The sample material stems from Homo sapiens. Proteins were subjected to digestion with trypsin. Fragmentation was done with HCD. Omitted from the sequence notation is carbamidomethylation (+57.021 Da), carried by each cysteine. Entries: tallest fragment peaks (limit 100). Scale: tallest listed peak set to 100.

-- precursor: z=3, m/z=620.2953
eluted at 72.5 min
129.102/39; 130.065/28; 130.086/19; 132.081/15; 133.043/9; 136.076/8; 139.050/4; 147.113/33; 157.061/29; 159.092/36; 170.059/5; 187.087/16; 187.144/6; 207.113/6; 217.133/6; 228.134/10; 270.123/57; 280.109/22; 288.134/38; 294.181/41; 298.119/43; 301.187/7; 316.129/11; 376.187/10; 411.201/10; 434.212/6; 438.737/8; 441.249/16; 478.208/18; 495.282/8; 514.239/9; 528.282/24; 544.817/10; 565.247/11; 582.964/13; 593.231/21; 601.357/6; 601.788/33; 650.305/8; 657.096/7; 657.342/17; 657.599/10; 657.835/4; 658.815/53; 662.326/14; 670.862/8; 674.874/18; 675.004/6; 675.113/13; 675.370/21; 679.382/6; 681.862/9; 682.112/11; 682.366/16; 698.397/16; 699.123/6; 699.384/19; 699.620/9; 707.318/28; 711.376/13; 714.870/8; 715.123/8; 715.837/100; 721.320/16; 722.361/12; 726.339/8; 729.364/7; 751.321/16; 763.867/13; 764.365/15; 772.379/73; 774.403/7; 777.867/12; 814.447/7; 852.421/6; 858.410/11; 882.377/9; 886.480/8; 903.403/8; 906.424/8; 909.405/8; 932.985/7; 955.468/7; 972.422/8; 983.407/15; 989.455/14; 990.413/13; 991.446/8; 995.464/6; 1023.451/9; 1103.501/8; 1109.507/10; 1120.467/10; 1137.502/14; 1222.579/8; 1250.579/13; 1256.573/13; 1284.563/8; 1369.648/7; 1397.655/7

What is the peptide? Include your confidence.
EWLNNGRMCGLSFFK 0.99

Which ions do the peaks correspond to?
| m/z | ion |
|---|---|
| 147.113 | y1 |
| 294.181 | y2 |
| 441.249 | y3 |
| 528.282 | y4 |
| 858.410 | y7 |
| 989.455 | y8 |
| 601.788 | y10²⁺ |
| 658.815 | y11²⁺ |
| 715.837 | y12²⁺ |
| 772.379 | y13²⁺ |
| 316.129 | b2 |
| 129.102 | y1-H2O |
| 130.086 | y1-NH3 |
| 650.305 | y11-NH3²⁺ |
| 707.318 | y12-NH3²⁺ |
| 763.867 | y13-NH3²⁺ |
| 298.119 | b2-H2O |
| 411.201 | b3-H2O |
| 288.134 | a2 |
| 228.134 | int LN |
| 133.043 | Imm-C(cam) |
| 159.092 | Imm-W |
| 764.365 | y13-NH3²⁺ iso1 |

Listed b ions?
b2.

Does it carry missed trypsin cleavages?
Missed after R7; count 1.

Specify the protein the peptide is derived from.
PHD finger protein 20-like protein 1 (PHF20L1, A8MW92), residues 743 to 757.